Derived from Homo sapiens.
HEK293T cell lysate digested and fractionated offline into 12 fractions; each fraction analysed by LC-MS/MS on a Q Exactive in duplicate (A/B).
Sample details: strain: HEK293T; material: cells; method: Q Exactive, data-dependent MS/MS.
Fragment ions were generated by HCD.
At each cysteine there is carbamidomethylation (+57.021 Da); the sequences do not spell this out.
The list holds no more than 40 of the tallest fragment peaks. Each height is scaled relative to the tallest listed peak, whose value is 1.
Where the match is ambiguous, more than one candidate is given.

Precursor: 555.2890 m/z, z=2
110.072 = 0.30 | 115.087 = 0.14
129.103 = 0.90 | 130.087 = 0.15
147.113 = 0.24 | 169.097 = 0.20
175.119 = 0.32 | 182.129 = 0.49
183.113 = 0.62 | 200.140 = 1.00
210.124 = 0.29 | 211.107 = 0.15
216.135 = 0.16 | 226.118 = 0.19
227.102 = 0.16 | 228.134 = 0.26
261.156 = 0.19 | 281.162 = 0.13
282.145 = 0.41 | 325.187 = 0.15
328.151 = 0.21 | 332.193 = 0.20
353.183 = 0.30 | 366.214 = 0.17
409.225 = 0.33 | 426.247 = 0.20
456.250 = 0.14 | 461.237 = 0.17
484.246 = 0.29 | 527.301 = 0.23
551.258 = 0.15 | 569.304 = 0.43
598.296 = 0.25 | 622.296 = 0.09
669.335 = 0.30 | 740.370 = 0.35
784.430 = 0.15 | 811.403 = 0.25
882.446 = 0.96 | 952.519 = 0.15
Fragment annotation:
110.072,imm. H
129.103,y(1)-H2O
130.087,y(1)-NH3
147.113,y(1)
200.140,a(2)
210.124,b(2)-H2O
211.107,b(2)-NH3
228.134,b(2)
261.156,y(2)
281.162,b(3)-H2O
282.145,b(3)-NH3
332.193,y(3)
353.183,b(4)-NH3
461.237,y(4)
598.296,y(5)
669.335,y(6)
740.370,y(7)
811.403,y(8)
882.446,y(9)
Potential peptides:
- QVAAAAHEANK 0.99
PTMs: none; Theoretical neutral mass: 1108.5625 Da; Backbone bonds with an ion: 9 of 10; Protein match: Nucleosome-remodeling factor subunit BPTF (BPTF, Q12830); Taxon: Homo sapiens; Order taken from the database: Q1-V2